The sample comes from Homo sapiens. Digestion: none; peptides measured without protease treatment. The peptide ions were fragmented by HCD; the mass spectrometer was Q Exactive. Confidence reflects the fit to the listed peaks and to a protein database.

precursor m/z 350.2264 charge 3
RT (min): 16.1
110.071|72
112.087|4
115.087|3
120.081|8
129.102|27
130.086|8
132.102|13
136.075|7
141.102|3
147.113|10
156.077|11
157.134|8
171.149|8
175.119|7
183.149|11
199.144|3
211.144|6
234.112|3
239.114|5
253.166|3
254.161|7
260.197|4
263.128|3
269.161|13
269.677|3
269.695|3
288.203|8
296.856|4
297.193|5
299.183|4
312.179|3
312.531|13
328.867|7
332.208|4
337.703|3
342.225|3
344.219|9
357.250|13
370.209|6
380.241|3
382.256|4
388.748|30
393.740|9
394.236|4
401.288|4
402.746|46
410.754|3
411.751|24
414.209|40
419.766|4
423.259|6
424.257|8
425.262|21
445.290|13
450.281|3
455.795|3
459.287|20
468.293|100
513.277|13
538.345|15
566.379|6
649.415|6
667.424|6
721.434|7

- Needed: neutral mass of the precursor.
  By the relation M = (m/z − 1.00728) × 3, M is 1047.657 Da.

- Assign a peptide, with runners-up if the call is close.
  LPRKAITHL (prob. 0.95)

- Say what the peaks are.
  - 468.293: y8++
- 110.071: immonium H
- 459.287: b8++
- 312.531: y8+++
- 269.161: y2
- 132.102: y1
- 183.149: a2
- 344.219: parent-H2O+++
- 175.119: b3-H2O++
- 370.209: y3
- 211.144: b2
- 566.379: b5
- 667.424: int. PRKAIT
- 382.256: int. PRK
- 112.087: immonium R-NH3
- 419.766: y7++
- 450.281: b8-H2O++
Apparently also in the isolation window: RAADVLLRH/3 at m/z 350.88, with y1 156.077, b3 299.183, y2 312.179, b4 414.209, y3 425.262, b5 513.277, y4 538.345